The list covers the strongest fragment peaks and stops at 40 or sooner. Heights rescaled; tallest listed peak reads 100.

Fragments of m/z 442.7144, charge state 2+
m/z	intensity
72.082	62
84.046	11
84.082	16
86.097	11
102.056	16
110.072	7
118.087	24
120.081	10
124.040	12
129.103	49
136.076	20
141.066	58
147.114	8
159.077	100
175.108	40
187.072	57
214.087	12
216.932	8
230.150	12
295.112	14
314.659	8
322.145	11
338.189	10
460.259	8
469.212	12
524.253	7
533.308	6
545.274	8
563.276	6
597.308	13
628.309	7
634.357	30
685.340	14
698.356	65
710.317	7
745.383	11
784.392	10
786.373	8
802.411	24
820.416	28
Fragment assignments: V immonium = 72.08; E-18 immonium = 84.05; K-17 immonium = 84.08; E immonium = 102.06; y1 = 118.09; F immonium = 120.08; a2 = 159.08; y2 = 175.11; b2 = 187.07; int. TK = 230.15; int. FM[+15.9949] = 295.11; y3 = 322.15; y4 = 469.21; int. TKFM[+15.9949] = 524.25; y5-64 = 533.31; b5-18 = 545.27; y5 = 597.31; y6-64 = 634.36; y6 = 698.36; b6 = 710.32
Assignment: GETKFM[+15.9949]GV, almost certain, 99%
Chemical formula: C38H61N9O13S | Calculated mass: 883.4110 Da | Mass error: +3.7 ppm | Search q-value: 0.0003 | Observed mass: 883.414 Da | Residues whose order the peaks leave open: G1-E2

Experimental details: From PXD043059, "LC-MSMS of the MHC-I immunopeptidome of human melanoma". Taxon: Homo sapiens. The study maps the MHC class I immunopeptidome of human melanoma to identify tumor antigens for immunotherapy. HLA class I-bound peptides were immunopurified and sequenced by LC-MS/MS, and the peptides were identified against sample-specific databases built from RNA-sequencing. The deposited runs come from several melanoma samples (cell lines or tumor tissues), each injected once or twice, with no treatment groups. Enzyme: none (no digestion step). Spectra were acquired on orbitrap.